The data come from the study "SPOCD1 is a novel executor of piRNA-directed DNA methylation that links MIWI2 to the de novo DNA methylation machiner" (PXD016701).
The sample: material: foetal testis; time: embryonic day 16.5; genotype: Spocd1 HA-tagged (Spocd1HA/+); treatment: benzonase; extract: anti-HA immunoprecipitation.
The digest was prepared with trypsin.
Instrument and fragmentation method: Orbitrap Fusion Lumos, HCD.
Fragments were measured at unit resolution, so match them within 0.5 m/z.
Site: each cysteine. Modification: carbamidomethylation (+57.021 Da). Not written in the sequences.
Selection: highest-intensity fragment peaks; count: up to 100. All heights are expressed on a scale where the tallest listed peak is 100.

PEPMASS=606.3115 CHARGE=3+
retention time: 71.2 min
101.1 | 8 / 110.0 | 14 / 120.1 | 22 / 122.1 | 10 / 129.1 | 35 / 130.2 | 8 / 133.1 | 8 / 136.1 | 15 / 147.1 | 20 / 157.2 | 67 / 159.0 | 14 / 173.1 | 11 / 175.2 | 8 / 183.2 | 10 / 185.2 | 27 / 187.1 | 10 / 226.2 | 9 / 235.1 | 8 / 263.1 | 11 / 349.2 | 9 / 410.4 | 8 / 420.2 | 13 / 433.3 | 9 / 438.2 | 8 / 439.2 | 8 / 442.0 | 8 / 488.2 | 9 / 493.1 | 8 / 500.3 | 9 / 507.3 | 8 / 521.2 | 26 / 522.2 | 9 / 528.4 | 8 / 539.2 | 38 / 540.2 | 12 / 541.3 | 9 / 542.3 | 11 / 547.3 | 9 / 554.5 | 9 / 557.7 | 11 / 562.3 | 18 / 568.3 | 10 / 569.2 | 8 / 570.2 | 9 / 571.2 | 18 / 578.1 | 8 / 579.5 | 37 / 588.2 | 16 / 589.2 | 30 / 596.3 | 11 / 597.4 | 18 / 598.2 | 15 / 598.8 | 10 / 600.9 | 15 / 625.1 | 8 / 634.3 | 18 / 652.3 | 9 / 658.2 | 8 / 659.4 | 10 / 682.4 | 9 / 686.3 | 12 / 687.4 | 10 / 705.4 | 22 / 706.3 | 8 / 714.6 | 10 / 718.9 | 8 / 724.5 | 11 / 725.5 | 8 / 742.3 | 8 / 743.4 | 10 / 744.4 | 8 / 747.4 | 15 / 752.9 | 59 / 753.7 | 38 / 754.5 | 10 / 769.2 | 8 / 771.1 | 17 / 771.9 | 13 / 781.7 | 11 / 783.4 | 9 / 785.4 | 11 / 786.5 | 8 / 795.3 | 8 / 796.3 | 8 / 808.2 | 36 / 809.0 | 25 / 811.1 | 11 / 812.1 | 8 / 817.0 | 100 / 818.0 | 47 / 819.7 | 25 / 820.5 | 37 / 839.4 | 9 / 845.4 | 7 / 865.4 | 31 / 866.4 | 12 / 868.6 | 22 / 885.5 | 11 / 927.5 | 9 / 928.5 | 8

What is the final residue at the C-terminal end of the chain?
Lysine, symbol K.

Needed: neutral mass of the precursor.
1815.913 Da, which is the difference m/z − 1.00728 multiplied by 3.

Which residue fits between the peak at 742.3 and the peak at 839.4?
Measured gap 97.1 versus residue mass 97.1: a match to proline (P).

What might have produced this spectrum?
AIQGTRDPICAITASDK, 99%

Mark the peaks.
147.1 [y1 +K]; 349.2 [y3 +SD]; 521.2 [y5 +TA]; 634.3 [y6 +I]; 705.4 [y7 +A]; 865.4 [y8 +C]; 433.3 [y8^2+]; 724.5 [y13^2+]; 752.9 [y14^2+ +G]; 817.0 [y15^2+ +Q]; 185.2 [b2 +AI]; 742.3 [b7]; 839.4 [b8 +P]; 129.1 [y1-H2O]; 157.2 [a2]; 420.2 [y4 or b8^2+]; 522.2 [y5 13C]; 706.3 [y7 13C]; 866.4 [y8 13C]

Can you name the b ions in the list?
b2, b7 and b8.

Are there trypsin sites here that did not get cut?
Missed cleavages: 1; C-terminal to R6.

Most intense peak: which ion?
Peak at m/z 817.0, assigned y15^2+: the last 15 residues (QGTRDPICAITASDK), charge 2+.